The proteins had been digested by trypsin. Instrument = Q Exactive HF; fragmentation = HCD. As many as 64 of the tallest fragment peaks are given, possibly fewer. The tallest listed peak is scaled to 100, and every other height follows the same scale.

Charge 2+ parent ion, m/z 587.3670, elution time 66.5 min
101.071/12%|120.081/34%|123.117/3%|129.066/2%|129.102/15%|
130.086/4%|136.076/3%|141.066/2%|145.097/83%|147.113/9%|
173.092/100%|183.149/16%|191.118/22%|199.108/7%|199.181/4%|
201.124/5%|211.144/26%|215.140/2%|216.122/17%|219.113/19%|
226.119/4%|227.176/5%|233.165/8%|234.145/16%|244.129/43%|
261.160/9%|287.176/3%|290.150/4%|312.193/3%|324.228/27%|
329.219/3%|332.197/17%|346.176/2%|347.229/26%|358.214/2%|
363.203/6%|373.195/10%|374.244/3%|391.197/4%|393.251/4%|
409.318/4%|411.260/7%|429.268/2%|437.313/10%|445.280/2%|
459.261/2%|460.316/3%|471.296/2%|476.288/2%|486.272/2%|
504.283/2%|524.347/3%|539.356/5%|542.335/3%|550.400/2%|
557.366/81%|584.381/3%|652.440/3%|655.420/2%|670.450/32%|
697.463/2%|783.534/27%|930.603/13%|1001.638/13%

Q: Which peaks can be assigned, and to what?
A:
| m/z | ion |
|---|---|
| 147.113 | y1 +K |
| 234.145 | y2 +S |
| 347.229 | y3 +L |
| 460.316 | y4 +I |
| 557.366 | y5 +P |
| 670.450 | y6 +L |
| 783.534 | y7 +L |
| 930.603 | y8 +F |
| 1001.638 | y9 +A |
| 173.092 | b2 +TA |
| 244.129 | b3 +A |
| 391.197 | b4 +F |
| 504.283 | b5 +L |
| 129.102 | y1-18 |
| 130.086 | y1-17 |
| 329.219 | y3-18 |
| 539.356 | y5-18 |
| 652.440 | y6-18 |
| 226.119 | b3-18 |
| 486.272 | b5-18 |
| 145.097 | a2 |
| 363.203 | a4 |
| 476.288 | a5 |
| 183.149 | internal-LP-28 |
| 191.118 | internal-AF-28 |
| 199.181 | internal-LL-28 |
| 201.124 | internal-LS |
| 211.144 | internal-LP |
| 219.113 | internal-AF |
| 227.176 | internal-LL |
| 233.165 | internal-FL-28 |
| 261.160 | internal-FL |
| 290.150 | internal-AAF |
| 324.228 | internal-LLP |
| 332.197 | internal-AFL |
| 374.244 | internal-FLL |
| 411.260 | internal-PILS |
| 437.313 | internal-LLPI |
| 445.280 | internal-AFLL |
| 471.296 | internal-FLLP |
| 120.081 | imm F |

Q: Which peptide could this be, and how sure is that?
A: TAAFLLPILSK, 99%

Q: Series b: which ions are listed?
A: b2, b3, b4 and b5.